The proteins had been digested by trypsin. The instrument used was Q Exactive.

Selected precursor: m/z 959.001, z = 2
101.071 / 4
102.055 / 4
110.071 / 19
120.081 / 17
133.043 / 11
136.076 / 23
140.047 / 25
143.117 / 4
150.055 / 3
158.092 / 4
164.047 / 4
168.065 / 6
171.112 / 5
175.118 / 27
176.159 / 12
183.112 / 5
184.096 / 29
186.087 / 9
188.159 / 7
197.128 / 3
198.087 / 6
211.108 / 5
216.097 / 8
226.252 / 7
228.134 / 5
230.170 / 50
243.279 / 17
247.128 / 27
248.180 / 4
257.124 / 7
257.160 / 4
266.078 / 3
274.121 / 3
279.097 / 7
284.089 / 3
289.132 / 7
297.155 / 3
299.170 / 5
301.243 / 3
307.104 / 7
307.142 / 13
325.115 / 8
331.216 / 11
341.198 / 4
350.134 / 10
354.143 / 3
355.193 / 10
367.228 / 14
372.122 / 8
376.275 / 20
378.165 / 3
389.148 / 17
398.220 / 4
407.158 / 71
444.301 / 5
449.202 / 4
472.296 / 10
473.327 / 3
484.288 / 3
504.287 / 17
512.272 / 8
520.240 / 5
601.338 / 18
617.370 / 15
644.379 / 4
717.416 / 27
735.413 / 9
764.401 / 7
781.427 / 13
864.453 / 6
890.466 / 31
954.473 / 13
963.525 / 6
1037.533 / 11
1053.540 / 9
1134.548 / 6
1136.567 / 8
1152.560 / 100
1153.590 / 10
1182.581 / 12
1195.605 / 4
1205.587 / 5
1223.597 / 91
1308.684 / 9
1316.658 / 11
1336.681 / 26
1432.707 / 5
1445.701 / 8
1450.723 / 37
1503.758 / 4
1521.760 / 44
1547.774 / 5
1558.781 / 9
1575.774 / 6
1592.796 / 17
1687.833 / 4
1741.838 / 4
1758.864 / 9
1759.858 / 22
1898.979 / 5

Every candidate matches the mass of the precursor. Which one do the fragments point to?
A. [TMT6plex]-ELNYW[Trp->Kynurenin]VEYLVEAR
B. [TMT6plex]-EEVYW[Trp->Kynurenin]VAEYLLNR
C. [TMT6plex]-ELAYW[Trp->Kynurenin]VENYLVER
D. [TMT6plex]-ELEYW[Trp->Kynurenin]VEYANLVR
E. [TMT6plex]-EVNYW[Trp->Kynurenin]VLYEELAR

Option D.

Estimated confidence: highly likely, 90%
Peak assignments:
- intact tag, 230.170
- y1+, 175.118
- Y immonium, 136.076
- b3+, 601.338
- b5+, 954.473
- b7+, 1182.581
- a1+, 331.216
- y10+, 1316.658
- b2+, 472.296
- y9+, 1153.590
- y6+, 735.413
- y12+, 1558.781
- b6+, 1053.540
- y9-NH3+, 1136.567
- y11+, 1445.701
- b4+, 764.401
- y7+, 864.453
- y8+, 963.525
- a2+, 444.301
- y1-NH3+, 158.092
- E immonium, 102.055
- y2-NH3+, 257.160
- y4-NH3+, 484.288